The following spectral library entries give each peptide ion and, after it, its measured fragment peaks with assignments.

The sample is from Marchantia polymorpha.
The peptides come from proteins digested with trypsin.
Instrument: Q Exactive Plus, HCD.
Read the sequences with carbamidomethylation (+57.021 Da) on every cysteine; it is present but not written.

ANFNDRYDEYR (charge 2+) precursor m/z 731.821
108.949  78
110.072  121
112.087  96 (imm R-NH3)
118.649  79
120.081  134 (imm F)
129.102  184
136.075  449 (imm Y)
140.795  80
147.112  168
158.092  105 (a2)
171.880  78
173.092  92
175.118  601 (y1)
186.087  246 (b2)
201.087  131
203.600  81
210.670  78
231.400  90
266.414  81
312.178  99
321.156  142 (y2-NH3)
338.182  999 (y2)
449.211  112 (y3-H2O)
451.211  767 (y6++)
467.224  550 (y3)
543.708  88
590.402  82
622.301  93
695.833  122
713.454  95
714.791  117
722.815  180 (precursor-H2O++)
723.308  453 (precursor-NH3++)
745.315  180 (y5)
765.441  111
766.439  114
775.613  98
853.469  195
996.411  573 (b8)
1066.935  111
1076.972  118
1097.491  128
1098.538  97
1125.454  726 (b9)
1192.223  109
1260.553  167
1288.521  103 (b10)
Est. probability: 99%

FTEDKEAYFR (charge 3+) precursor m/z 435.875
102.055  30 (imm E)
103.054  32
104.053  13
120.081  999 (imm F)
129.102  219
130.086  19
136.075  55 (imm Y)
143.118  44
147.112  32
155.081  11
158.092  21 (y1-NH3)
159.091  15
171.113  13
175.118  105 (y1)
176.106  147
177.101  56
185.091  12
186.091  18
187.144  14
203.102  89 (internal TE-CO)
205.097  29
209.091  14
213.087  16 (internal TE-H2O)
221.128  118 (a2)
226.118  53
231.095  45 (internal TE)
244.128  45 (internal DK)
249.123  43 (b2)
269.652  12
305.160  24 (y2-NH3)
322.186  66 (y2)
337.150  15
346.124  20 (internal TED)
355.160  18 (internal EDK-H2O)
368.192  11
373.171  13 (internal EDK)
398.703  17 (y6-NH3++)
407.215  54 (y6++)
455.724  16 (y7-H2O++)
456.216  15 (y7-NH3++)
464.729  76 (y7++)
466.193  11
484.201  22 (b8-NH3++)
485.249  100 (y3)
492.285  11
511.239  22
520.244  152 (y8-H2O++)
527.802  15
529.247  47 (y8++)
556.286  184 (y4)
563.321  15
565.246  16
566.244  37
570.766  48 (y9-H2O++)
579.773  191 (y9++)
584.761  24
603.262  15
654.342  14
655.343  25
665.311  46
667.316  25 (y5-H2O)
685.328  188 (y5)
813.423  53 (y6)
928.449  83 (y7)
Est. probability: 99%

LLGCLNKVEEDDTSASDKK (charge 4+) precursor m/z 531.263
101.071  118
102.056  144 (imm E)
110.072  100
120.081  199
129.102  722 (y1-H2O)
130.087  156 (y1-NH3)
136.075  314
143.118  124 (internal LG-CO)
147.113  243 (y1)
169.133  71
171.113  151 (internal LG)
173.129  119
175.120  169
190.065  105 (internal GC-CO)
199.180  999 (a2)
201.034  103
201.124  143 (internal VE-CO)
218.059  304 (internal GC)
226.120  98
227.174  220 (b2)
229.119  61 (internal VE)
233.132  89
240.135  105
254.150  83
260.197  107
266.562  70
272.163  123
275.208  347 (y2)
318.173  62 (y6++)
331.145  75 (internal LGC)
339.242  62
347.230  136
367.236  122
368.697  80 (y7++)
396.225  64
426.211  61 (y8++)
455.203  67
474.194  62
477.270  169 (y4)
498.789  68
513.346  80
539.237  72 (y10-H2O++)
548.307  239 (y5)
573.280  87
601.300  58
620.317  75
632.628  148 (y17+++)
633.294  68
635.338  316 (y6)
670.323  110 (y18+++)
671.351  126 (b6)
672.348  224
673.360  60
673.665  87
736.386  135 (y7)
783.374  101 (y14++)
801.386  70
830.904  70 (y15-H2O++)
839.905  178 (y15++)
840.418  131
851.413  88 (y8)
892.343  66
948.440  106 (y17++)
966.440  97 (y9)
Est. probability: 99%